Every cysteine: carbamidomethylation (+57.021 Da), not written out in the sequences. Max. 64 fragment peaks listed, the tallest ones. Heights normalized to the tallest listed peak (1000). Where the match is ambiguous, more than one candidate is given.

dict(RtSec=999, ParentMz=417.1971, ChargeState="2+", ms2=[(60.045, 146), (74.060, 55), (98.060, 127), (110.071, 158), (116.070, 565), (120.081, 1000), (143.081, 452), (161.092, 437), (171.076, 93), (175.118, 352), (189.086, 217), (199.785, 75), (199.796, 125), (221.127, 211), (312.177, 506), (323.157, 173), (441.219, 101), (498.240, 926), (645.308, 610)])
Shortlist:
1. STFGEHR: 0.99
Chemical formula: C35H52N12O12 | Calculated monoisotopic mass: 832.3828 Da | Precursor error: -3.7 ppm | Matched intensity: 75% | Cleavages seen: 5 of 6 | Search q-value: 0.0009 | Protein: Alpha-2-macroglobulin (A2M, Q7SIH1) | Position in protein: 1063-1069 | Neutral mass: 832.380 Da | Specificity: one end was not made by the enzyme
Explained peaks: [(175.118, "y1 +R"), (312.177, "y2 +H"), (441.219, "y3 +E"), (498.240, "y4 +G"), (645.308, "y5 +F"), (323.157, "y5++"), (189.086, "b2 +ST"), (171.076, "b2-H2O"), (60.045, "a1"), (161.092, "a2"), (74.060, "imm T"), (110.071, "imm H"), (120.081, "imm F")]

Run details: Taxon: Bos taurus. Proteolysis was carried out with trypsin. These spectra were measured on Q Exactive.